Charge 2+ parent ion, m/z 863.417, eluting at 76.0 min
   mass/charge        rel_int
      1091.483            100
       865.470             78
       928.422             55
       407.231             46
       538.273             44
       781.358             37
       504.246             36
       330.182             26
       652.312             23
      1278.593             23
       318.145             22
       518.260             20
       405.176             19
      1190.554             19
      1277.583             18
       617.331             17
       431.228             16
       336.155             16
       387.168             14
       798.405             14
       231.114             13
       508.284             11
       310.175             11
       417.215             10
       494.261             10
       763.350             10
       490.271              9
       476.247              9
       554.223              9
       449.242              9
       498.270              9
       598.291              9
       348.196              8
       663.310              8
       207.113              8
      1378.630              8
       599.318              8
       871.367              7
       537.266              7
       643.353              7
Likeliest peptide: ISFTSVYFENMPYK, 0.99
Molecular formula: C82H116N16O23S
Intensity explained: 67%
Bonds covered: 11 of 13
Stretches of unproven order: I1-S2, Y13-K14
Fragment ions: y2 at 310.175; int. SFT-H2O at 318.145; b3-H2O at 330.182; int. SFT at 336.155; b3 at 348.196; y3 at 407.231; b4-H2O at 431.228; b4 at 449.242; b5-H2O at 518.260; y4 at 538.273; int. YFEN at 554.223; b6-H2O at 617.331; y5 at 652.312; y12++ at 763.350; y6 at 781.358; b7 at 798.405; y7 at 928.422; y8 at 1091.483; y9 at 1190.554; y10 at 1277.583; y10 isotope at 1278.593; y11 at 1378.630

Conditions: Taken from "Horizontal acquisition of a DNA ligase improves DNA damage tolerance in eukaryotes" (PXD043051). The analysed material came from Adineta vaga. Experimental condition: material: whole animal soluble protein extract. Digestion: trypsin. Instrument | timsTOF Pro.